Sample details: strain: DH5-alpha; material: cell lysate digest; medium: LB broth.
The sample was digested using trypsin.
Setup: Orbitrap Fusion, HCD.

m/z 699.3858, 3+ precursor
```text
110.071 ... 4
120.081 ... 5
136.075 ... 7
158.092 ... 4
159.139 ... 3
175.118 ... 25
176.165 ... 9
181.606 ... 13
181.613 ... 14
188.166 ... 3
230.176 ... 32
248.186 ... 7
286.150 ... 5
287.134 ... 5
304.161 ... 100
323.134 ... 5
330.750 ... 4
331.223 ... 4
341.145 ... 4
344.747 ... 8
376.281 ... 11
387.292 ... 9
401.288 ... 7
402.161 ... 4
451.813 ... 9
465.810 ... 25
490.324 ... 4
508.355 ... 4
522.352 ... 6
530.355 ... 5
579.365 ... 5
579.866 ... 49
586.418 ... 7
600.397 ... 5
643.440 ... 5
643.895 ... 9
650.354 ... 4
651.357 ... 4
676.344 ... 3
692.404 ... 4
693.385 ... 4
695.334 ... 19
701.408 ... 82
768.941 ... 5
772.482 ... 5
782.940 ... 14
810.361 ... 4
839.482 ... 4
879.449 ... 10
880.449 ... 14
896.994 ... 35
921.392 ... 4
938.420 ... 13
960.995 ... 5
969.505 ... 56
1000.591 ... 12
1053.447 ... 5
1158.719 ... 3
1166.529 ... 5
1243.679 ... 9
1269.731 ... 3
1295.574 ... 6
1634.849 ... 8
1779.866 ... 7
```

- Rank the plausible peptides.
  [TMT6plex]-TK[TMT6plex]IELDQDYIDER
Certainty: high, 99%

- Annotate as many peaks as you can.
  [(175.118, "y1"), (304.161, "y2"), (695.334, "y5"), (810.361, "y6"), (938.420, "y7"), (1053.447, "y8"), (1166.529, "y9"), (1295.574, "y10"), (331.223, "b1"), (344.747, "b2(2+)"), (401.288, "b3(2+)"), (465.810, "b4(2+)"), (522.352, "b5(2+)"), (1158.719, "b6"), (579.866, "b6(2+)"), (643.895, "b7(2+)"), (701.408, "b8(2+)"), (782.940, "b9(2+)"), (839.482, "b10(2+)"), (896.994, "b11(2+)"), (158.092, "y1-NH3"), (286.150, "y2-H2O"), (287.134, "y2-NH3"), (402.161, "y3-NH3"), (921.392, "y7-NH3"), (1269.731, "b7-NH3"), (692.404, "b8-H2O(2+)"), (693.385, "precursor-H2O(3+)"), (600.397, "int(K[TMT6plex]IE)"), (136.075, "imm Y")]

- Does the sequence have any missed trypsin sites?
  1, on the C-terminal side of K2.

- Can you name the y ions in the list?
  y1, y2, y5, y6, y7, y8, y9 and y10.

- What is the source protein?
  tRNA/tmRNA (uracil-C(5))-methyltransferase (trmA, P23003), residues 159 to 171.